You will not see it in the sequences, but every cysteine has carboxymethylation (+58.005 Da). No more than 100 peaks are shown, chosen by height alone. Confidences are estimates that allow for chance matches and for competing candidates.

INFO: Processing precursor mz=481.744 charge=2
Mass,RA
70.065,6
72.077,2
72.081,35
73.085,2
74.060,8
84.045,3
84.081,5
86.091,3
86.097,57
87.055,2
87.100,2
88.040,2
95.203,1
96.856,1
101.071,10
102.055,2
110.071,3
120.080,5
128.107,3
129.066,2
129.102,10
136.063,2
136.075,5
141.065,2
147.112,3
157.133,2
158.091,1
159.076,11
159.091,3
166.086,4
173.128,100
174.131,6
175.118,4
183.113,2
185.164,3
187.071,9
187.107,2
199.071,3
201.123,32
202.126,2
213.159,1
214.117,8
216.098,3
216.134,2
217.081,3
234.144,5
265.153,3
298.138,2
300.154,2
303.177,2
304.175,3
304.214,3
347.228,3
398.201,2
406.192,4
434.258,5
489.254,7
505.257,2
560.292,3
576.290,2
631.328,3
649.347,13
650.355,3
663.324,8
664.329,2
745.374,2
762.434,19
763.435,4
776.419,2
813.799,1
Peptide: DAISAVSGDK
Posterior probability: 99%
PTMs: none
Formula: C39H67N11O17
Bond coverage: 6 of 9
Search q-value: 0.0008
Species: Callithrix jacchus
Neutral mass: 961.473 Da
Interpreted peaks: 86.097 (L/I immonium), 72.081 (V immonium), 159.076 (a2), 129.102 (y1-18), 187.071 (b2), 663.324 (y7), 84.081 (K-17 immonium), 406.192 (y4), 147.112 (y1), 73.085 (V immonium isotope), 88.040 (a1), 300.154 (b3), 776.419 (y8), 576.290 (y6), 87.100 (L/I immonium isotope), 505.257 (y5), 664.329 (y7 isotope)

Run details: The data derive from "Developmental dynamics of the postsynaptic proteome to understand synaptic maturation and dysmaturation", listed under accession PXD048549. The study covers Callithrix jacchus and Mus musculus. The sample: health: normal; time: adult; extract: postsynaptic density fraction. Proteins were proteolysed with trypsin. Acquisition: HCD on Q Exactive HF-X.